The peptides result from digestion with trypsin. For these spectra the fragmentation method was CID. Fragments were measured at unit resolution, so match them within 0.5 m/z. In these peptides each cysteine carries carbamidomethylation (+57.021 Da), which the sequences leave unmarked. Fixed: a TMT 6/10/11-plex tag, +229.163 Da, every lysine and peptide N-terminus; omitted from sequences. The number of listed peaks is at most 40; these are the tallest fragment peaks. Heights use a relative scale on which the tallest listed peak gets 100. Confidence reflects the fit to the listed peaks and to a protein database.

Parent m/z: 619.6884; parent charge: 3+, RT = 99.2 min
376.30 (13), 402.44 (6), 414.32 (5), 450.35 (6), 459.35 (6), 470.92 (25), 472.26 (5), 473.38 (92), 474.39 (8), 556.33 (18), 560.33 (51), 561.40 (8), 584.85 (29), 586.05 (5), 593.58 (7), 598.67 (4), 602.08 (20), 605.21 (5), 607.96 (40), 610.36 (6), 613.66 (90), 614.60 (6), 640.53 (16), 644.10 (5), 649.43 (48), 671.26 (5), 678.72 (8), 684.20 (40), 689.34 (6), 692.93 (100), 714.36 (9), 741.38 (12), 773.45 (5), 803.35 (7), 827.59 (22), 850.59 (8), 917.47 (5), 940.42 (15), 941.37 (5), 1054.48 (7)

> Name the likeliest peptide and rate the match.
- NLEQILNGGESPK (very strong)

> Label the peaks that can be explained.
376.30 -> y1, 473.38 -> y2, 560.33 -> y3, 689.34 -> y4, 803.35 -> y6, 402.44 -> y6^2, 917.47 -> y7, 459.35 -> y7^2, 714.36 -> b4, 827.59 -> b5, 940.42 -> b6, 470.92 -> b6^2, 1054.48 -> b7, 556.33 -> b8^2, 584.85 -> b9^2, 649.43 -> b10^2, 692.93 -> b11^2, 741.38 -> b12^2, 450.35 -> y7-H2O^2, 640.53 -> b10-H2O^2, 684.20 -> b11-H2O^2, 613.66 -> parent-H2O^3, 474.39 -> y2 isotope, 561.40 -> y3 isotope, 941.37 -> b6 isotope